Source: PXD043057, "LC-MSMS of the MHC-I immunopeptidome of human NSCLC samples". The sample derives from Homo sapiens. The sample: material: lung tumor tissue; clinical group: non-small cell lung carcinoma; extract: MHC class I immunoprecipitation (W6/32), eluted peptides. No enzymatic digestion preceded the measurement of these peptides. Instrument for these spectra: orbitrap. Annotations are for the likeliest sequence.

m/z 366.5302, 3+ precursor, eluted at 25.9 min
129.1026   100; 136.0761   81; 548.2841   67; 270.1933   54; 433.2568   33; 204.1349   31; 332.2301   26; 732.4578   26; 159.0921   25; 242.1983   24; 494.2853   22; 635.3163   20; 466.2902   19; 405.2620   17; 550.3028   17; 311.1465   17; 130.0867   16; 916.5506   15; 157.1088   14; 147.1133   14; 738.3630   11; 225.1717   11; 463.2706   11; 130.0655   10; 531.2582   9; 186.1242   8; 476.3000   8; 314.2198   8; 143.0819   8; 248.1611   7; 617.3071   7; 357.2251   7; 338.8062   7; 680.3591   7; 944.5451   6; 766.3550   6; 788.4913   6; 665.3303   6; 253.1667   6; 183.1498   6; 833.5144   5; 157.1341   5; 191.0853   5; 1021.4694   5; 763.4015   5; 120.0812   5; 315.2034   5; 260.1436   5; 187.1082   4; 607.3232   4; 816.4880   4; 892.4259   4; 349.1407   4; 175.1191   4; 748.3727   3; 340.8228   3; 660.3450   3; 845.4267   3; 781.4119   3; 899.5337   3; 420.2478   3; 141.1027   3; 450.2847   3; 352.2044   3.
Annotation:
ion	m/z
y1-H2O	129.10
y1-NH3	130.09
imm(Y)	136.08
y1	147.11
y2-H2O	186.12
y2-NH3	187.11
y2	204.13
a2	242.20
b2-NH3	253.17
int MK	260.14
b2	270.19
y3-H2O	314.22
y3-NH3	315.20
y3	332.23
a3	405.26
b3	433.26
y4	463.27
b4-NH3	531.26
b4	548.28
y5	550.30
a5	607.32
b5-H2O	617.31
b5	635.32
y6	665.33
a6	738.36
b6	766.36
Call: RLYDSMKGK, probability 0.99
Modifications: none; Monoisotopic mass: 1096.5699 Da; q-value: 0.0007; Taxon: Homo sapiens